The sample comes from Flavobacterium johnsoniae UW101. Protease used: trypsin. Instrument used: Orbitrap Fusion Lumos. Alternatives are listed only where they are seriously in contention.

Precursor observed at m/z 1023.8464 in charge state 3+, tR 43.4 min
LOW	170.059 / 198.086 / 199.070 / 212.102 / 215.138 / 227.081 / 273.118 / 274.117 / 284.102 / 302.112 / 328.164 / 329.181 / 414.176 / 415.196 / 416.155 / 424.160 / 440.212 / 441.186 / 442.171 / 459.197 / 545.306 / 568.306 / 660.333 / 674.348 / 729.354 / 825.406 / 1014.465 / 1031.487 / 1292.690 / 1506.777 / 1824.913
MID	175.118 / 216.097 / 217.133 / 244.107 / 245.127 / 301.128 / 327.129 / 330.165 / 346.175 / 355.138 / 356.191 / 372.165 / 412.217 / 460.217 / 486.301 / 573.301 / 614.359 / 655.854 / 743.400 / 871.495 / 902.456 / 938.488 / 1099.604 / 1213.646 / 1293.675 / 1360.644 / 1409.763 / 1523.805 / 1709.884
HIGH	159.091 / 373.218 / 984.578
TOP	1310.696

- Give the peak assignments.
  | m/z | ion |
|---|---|
| 159.091 | immonium W |
| 175.118 | y1 |
| 198.086 | QS-H2O internal |
| 212.102 | PN internal |
| 215.138 | IT internal |
| 216.097 | QS internal |
| 217.133 | PF-CO internal |
| 244.107 | b2 |
| 245.127 | PF internal |
| 273.118 | GQS internal |
| 274.117 | DW-CO internal |
| 301.128 | WN internal |
| 302.112 | DW internal |
| 327.129 | PND internal |
| 328.164 | PFT-H2O internal |
| 329.181 | TNI internal |
| 330.165 | TLD internal |
| 346.175 | PFT internal |
| 355.138 | b3-NH3 |
| 356.191 | y3-NH3 |
| 372.165 | b3 |
| 373.218 | y3 |
| 415.196 | LDW internal |
| 416.155 | DWN internal |
| 440.212 | PNDL internal |
| 441.186 | b4-H2O |
| 442.171 | b4-NH3 |
| 459.197 | b4 |
| 460.217 | QSPF internal |
| 486.301 | y4 |
| 568.306 | PNDLK internal |
| 573.301 | PFTNI internal |
| 614.359 | y5 |
| 655.854 | y11²⁺ |
| 674.348 | PFTNIT internal |
| 743.400 | y6 |
| 871.495 | y7 |
| 984.578 | y8 |
| 1014.465 | b9-NH3 |
| 1031.487 | b9 |
| 1099.604 | y9 |
| 1213.646 | y10 |
| 1292.690 | y11-H2O |
| 1293.675 | y11-NH3 |
| 1310.696 | y11 |
| 1360.644 | b12 |
| 1409.763 | y12 |
| 1506.777 | y13-NH3 |
| 1523.805 | y13 |
| 1709.884 | y14 |
| 1824.913 | y15 |

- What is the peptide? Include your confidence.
  WGQSPFTNITLDWNVPNDLKEQIPTR
Estimated confidence: 0.99

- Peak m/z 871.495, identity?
  m/z 871.495 = y7; the last 7 residues (KEQIPTR), charge 1+.

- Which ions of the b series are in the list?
  b2, b3, b4, b9 and b12.

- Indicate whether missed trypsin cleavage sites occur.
  Yes; the enzyme missed 1, after K20.

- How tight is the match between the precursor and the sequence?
  Theory gives m/z 1023.8525; the error is then -5.9 ppm.